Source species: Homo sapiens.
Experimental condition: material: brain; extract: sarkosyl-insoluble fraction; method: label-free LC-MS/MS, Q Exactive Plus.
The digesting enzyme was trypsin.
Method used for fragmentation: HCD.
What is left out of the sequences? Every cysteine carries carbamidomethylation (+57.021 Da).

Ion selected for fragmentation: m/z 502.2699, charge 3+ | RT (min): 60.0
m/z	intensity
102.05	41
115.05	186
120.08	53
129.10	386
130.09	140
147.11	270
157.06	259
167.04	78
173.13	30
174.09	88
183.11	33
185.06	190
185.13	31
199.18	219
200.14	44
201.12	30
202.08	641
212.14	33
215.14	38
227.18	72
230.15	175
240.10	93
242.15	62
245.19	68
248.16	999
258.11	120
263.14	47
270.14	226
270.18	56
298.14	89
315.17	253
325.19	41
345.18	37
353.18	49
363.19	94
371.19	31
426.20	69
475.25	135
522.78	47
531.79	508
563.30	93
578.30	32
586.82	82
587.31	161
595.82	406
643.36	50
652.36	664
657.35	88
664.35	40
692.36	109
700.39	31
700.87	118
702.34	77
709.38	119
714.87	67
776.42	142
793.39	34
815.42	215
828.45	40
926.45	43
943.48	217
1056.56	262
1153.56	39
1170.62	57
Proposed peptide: SNLQIRETSLDTK
Chance of being right: 0.99
Close rivals: none
Modifications: none
Chemical formula: C62H109N19O24
Theoretical neutral mass: 1503.7893 Da
Mass error: -0.9 ppm
Backbone bonds with an ion: 11 of 12
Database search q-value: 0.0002
Taxon: Homo sapiens
Assignments: 147.11 y1 | 248.16 y2 | 363.19 y3 | 563.30 y5 | 664.35 y6 | 793.39 y7 | 475.25 y8²⁺ | 531.79 y9²⁺ | 595.82 y10²⁺ | 652.36 y11²⁺ | 709.38 y12²⁺ | 202.08 b2 | 315.17 b3 | 129.10 y1-H2O | 130.09 y1-NH3 | 230.15 y2-H2O | 345.18 y3-H2O | 522.78 y9-H2O²⁺ | 586.82 y10-H2O²⁺ | 587.31 y10-NH3²⁺ | 643.36 y11-H2O²⁺ | 700.39 y12-H2O²⁺ | 700.87 y12-NH3²⁺ | 185.06 b2-NH3 | 298.14 b3-NH3 | 426.20 b4-NH3 | 174.09 a2 | 173.13 int(SL-CO) | 183.11 int(SL-H2O) | 201.12 int(SL) | 242.15 int(LQ) | 102.05 imm. E